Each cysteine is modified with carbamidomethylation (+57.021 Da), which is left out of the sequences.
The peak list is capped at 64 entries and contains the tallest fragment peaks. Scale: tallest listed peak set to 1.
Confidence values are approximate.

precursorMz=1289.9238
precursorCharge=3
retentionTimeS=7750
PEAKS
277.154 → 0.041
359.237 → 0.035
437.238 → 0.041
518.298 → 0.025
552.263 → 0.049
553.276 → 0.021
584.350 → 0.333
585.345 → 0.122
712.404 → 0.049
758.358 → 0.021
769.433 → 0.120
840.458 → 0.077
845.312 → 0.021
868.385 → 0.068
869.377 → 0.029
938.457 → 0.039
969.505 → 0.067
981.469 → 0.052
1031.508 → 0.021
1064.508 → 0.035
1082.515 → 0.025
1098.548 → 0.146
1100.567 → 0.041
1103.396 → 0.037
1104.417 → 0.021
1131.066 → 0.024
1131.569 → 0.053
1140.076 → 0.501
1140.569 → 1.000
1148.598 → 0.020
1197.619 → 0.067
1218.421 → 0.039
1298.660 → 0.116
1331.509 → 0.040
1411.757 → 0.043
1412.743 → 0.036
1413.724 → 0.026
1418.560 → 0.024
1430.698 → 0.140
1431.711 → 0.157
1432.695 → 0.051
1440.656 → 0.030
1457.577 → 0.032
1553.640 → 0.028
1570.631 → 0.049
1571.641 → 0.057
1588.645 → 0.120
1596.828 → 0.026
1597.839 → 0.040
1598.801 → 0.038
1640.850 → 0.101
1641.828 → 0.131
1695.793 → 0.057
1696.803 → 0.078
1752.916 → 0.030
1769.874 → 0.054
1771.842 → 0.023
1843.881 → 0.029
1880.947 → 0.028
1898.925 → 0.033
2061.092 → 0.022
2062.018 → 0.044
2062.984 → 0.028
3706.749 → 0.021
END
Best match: VEDGEGEEEEDLSGLPPLEDMGQLTVEEAGQPGALAR selected as M+1
Confidence: 0.75
Next best: VEDGEGEEEEDLSGLPPLEDMGQ[+0.9840]LTVEEAGQPGALAR [0.10]
The extra dalton could be deamidation or an isotope peak.
From protein: peptidylprolyl isomerase (Fkbp8, G3H495) | Protein's organism: Cricetulus griseus | Observed mass: 3866.750 Da (M+1 peak)
Peaks accounted for under the best match: {"359.24": "y3", "437.24": "internal-PPLE", "552.26": "internal-PPLED", "584.35": "y6", "712.40": "y7", "769.43": "y8", "840.46": "y9", "845.31": "b8", "969.51": "y10", "1098.55": "y11", "1103.40": "b10", "1131.07": "y22-18^2+", "1131.57": "y22-18^2+ 13C", "1140.08": "y22^2+", "1140.57": "y22^2+ 13C", "1197.62": "y12", "1218.42": "b11", "1298.66": "y13", "1331.51": "b12", "1411.76": "y14", "1570.63": "b15-18", "1571.64": "b15-18 13C", "1588.65": "b15", "1596.83": "y16", "1597.84": "y16 13C"}

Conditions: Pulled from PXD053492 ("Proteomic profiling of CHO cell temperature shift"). The sample originates from Cricetulus griseus. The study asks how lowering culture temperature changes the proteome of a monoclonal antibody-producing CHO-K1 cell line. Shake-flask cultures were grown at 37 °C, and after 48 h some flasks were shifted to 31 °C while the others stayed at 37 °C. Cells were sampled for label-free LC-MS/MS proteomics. The sample: strain: CHO-K1 (monoclonal antibody producing); material: cells; medium: SFM-II; treatment: temperature shift to 31 °C. Digestion: trypsin. Measured on Orbitrap Eclipse (HCD).